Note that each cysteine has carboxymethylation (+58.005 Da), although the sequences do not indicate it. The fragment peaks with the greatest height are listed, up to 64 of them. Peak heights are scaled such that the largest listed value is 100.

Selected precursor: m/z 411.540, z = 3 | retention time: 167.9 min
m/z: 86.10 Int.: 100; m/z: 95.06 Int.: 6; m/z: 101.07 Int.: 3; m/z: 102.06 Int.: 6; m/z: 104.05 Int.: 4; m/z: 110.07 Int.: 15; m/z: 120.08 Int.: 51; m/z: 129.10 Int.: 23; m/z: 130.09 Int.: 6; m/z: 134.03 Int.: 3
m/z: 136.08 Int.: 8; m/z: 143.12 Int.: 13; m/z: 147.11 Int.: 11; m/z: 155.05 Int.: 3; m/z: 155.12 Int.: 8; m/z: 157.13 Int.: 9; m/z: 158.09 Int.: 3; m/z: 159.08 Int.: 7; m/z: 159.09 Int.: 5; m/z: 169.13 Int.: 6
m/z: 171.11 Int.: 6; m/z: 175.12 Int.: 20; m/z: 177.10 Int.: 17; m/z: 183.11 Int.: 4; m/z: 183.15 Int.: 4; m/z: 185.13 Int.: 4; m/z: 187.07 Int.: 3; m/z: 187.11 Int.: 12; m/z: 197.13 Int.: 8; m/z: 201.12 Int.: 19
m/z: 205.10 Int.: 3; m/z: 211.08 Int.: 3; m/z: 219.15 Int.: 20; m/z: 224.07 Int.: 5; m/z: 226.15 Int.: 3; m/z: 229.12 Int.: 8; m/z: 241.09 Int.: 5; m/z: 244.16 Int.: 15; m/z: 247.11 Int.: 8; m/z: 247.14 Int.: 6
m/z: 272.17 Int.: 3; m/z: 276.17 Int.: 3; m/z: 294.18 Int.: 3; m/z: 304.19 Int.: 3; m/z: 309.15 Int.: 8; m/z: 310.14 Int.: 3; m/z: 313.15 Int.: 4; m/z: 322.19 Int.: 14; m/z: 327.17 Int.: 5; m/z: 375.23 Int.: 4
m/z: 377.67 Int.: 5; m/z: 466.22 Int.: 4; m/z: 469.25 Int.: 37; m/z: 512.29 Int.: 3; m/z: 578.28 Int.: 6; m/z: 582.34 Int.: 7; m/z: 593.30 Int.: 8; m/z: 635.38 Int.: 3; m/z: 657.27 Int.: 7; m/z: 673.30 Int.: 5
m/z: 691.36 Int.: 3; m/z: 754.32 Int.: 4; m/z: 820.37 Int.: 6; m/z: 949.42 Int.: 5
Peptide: IAVEFCHVTR
Est. probability: 99%
Other candidates: none
Modified residues: only the fixed ones; Intensity explained: 38%; Bonds covered: 8 of 9; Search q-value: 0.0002; Source protein: Vacuolar protein sorting-associated protein 53 homolog (VPS53, U3CJD7); Protein positions: 316-325; Species: Callithrix jacchus; Order not shown by the fragments: I1-A2
Fragment assignments:
L/I immonium: 86.10
E immonium: 102.06
H immonium: 110.07
F immonium: 120.08
a2: 157.13
y1-NH3: 158.09
y1: 175.12
b2: 185.13
y2: 276.17
y3: 375.23
y4: 512.29
y5: 673.30
y6: 820.37
y7: 949.42

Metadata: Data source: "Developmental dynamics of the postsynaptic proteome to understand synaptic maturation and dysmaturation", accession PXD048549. Organisms in this study: Callithrix jacchus and Mus musculus. Sample details: health: normal; time: adult; extract: postsynaptic density fraction. Protease: trypsin. The measurements used Q Exactive HF-X as the mass spectrometer and HCD for fragmentation.